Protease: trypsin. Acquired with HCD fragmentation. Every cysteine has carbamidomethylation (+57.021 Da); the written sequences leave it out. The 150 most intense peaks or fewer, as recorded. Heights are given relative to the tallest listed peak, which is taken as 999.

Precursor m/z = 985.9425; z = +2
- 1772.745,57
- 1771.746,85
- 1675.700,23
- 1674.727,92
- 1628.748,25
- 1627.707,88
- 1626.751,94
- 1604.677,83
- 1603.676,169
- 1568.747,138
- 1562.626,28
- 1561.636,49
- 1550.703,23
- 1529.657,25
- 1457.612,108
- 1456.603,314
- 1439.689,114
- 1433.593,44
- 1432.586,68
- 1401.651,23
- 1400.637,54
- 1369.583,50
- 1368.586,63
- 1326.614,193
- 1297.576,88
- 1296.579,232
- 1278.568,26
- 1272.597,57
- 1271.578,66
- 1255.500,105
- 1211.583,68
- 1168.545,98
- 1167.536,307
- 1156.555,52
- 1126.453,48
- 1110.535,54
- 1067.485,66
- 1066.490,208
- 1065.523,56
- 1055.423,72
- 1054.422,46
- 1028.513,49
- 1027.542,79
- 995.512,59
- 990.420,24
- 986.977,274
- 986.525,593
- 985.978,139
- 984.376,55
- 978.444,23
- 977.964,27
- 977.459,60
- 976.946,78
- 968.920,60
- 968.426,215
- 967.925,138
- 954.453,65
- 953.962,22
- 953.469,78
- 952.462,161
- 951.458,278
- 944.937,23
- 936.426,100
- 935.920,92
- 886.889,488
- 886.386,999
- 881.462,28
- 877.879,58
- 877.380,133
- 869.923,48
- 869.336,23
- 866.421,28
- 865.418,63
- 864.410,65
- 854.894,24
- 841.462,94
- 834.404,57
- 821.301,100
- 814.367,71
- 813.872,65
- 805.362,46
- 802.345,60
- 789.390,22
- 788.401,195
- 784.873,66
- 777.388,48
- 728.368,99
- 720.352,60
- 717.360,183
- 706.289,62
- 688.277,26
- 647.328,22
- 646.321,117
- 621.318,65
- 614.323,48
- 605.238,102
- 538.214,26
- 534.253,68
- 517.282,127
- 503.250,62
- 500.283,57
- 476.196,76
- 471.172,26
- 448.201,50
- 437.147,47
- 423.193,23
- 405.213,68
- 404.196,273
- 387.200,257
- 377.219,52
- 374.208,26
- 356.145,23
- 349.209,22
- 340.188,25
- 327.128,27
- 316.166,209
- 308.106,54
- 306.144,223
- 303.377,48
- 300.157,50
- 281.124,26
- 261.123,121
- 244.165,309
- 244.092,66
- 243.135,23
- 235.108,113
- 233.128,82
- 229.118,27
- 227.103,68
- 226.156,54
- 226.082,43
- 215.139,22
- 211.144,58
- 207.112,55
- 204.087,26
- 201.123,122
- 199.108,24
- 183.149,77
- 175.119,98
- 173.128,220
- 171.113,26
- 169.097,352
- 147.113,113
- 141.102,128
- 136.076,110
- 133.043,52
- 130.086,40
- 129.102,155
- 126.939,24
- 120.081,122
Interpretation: ENTPEEDEWLNNLPDR (confidence 90%)
Chemical formula: C83H123N23O33 | Precursor mass error: +2.6 ppm
What each peak is:
- y1, 175.119
- b2-18, 226.082
- b2, 244.092
- b3-18, 327.128
- y3, 387.200
- y4, 500.283
- y5, 614.323
- y6, 728.368
- y13-17(2+), 805.362
- y13(2+), 813.872
- y13(2+) iso1, 814.367
- y7, 841.462
- y14(2+), 864.410
- prec-18(2+), 976.946
- y8, 1027.542
- y9, 1156.555
- y10, 1271.578
- y11, 1400.637
- y11 iso1, 1401.651
- y12, 1529.657
- y13, 1626.751